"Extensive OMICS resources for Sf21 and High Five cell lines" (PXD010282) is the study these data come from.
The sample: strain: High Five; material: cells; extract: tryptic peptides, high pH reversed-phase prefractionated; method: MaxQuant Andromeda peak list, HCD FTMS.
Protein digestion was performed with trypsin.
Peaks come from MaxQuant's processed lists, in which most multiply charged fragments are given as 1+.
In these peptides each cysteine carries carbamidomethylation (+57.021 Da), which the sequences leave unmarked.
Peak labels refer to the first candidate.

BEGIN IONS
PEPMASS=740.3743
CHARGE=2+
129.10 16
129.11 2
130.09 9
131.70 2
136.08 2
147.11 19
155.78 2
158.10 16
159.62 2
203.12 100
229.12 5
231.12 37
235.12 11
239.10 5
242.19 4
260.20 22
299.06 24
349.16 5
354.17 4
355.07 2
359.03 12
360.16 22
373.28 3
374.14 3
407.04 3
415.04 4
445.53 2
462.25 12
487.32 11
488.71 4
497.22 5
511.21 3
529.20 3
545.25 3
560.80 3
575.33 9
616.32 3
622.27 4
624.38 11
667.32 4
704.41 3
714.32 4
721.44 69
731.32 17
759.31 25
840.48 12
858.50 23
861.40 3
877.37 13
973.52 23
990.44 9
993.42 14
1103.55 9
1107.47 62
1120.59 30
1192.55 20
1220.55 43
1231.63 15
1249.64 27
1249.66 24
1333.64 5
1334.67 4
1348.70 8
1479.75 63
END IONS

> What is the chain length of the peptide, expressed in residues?
A total of 12 residues.

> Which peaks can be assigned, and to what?
y1+ +K 147.11
y2+ +L 260.20
y3+ +L 373.28
y4+ +N 487.32
y5+ +H 624.38
y6+ +P 721.44
y7+ +H 858.50
y8+ +D 973.52
y9+ +F 1120.59
y9++ 560.80
y10+ +E 1249.64
y11+ +V 1348.70
b2+ +MV 231.12
b3+ +E 360.16
b5+ +FD 622.27
b6+ +H 759.31
b8+ +PH 993.42
b8++ 497.22
b9+ +N 1107.47
b10+ +L 1220.55
b11+ +L 1333.64
b11++ 667.32
y1-H2O+ 129.10
y1-NH3+ 130.09
y2-H2O+ 242.19
y6-NH3+ 704.41
y9-NH3+ 1103.55
y10-H2O+ 1231.63
y10-H2O++ 616.32
a2+ 203.12
a10+ 1192.55
precursor+ 1479.75
int. VE 229.12
int. HP 235.12
int. PHN 349.16
int. PHNL 462.25
int. EFDH 529.20
int. PHNLL 575.33

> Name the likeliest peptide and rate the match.
- MVEFDHPHNLLK 0.99

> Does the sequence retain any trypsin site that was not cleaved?
Zero missed sites.

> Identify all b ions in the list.
b2, b3, b5, b6, b8, b9, b10 and b11.

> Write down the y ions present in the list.
y1, y2, y3, y4, y5, y6, y7, y8, y9, y10 and y11.